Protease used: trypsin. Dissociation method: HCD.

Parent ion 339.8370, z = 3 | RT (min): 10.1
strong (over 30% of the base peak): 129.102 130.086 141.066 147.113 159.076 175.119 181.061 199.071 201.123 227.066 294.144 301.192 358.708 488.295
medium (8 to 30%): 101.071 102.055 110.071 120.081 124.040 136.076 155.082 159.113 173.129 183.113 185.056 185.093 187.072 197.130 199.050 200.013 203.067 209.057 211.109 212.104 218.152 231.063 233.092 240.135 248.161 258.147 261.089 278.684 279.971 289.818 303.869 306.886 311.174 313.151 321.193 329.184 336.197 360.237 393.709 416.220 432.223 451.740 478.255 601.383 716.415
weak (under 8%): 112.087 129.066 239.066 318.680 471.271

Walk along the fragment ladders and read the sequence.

Given a precursor m/z of 339.8370 and a charge of 3+, the neutral mass equals 1016.489 Da.

y ladder as read from the C-terminus, with water plus a proton (19.018) as the base:
y1 175.119: +156.101 = R
y2 360.237: +185.118 = K(+57.02)
y3 488.295: +128.058 = Q
y4 601.383: +113.088 = L/I
y5 716.415: +115.032 = D
The gap from the last y ion to the whole peptide (MH+) is 301.08, which corresponds to a gap, left open

From these steps alone: {301.08}DLQK[+57.0215]R. Any L could be I.

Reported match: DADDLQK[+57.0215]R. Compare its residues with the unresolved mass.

DAD accounts for the 301.08 gap (calc. 301.091).
Calculated mass 1016.489 Da; observed 1016.489 Da.

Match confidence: 0.90
Fragment ions:
| m/z | ion |
|---|---|
| 101.071 | Imm-Q |
| 112.087 | Imm-R-NH3 |
| 159.076 | a2 |
| 175.119 | y1 |
| 187.072 | b2 |
| 301.192 | y4 2+ |
| 358.708 | y5 2+ |
| 360.237 | y2 |
| 416.220 | y6 2+ |
| 451.740 | y7 2+ |
| 471.271 | y3-NH3 |
| 488.295 | y3 |
| 601.383 | y4 |
| 716.415 | y5 |